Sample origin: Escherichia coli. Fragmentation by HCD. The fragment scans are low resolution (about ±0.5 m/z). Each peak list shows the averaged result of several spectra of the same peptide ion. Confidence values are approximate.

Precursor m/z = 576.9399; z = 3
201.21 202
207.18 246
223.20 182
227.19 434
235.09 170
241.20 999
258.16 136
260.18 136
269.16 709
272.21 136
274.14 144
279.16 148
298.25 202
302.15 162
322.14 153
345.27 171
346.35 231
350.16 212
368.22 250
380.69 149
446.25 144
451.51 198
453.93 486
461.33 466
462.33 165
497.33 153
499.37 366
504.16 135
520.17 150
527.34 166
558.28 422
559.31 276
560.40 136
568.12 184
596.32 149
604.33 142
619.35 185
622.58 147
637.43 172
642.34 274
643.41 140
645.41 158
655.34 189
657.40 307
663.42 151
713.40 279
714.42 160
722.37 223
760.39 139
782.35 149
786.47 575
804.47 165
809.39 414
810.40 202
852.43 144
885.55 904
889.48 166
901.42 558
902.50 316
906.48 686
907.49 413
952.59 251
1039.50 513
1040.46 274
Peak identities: b2 = 227.19, y2-NH3 = 258.16, b3 = 298.25, y7++ = 453.93, b4 or y3 = 461.33, y8++ = 497.33, b9++ = 504.16, b5-H2O or y4-NH3 = 558.28, y5 = 722.37, y6 = 809.39, y6 isotope = 810.40, y7-NH3 = 889.48, y7 = 906.48, y7 isotope = 907.49
Proposed peptides:
1. LLAYN[Deamidated]C[Carbamidomethyl]SPSFNWQK	55%
2. LLAYNC[Carbamidomethyl]SPSFN[Deamidated]WQK	40%
Species: Escherichia coli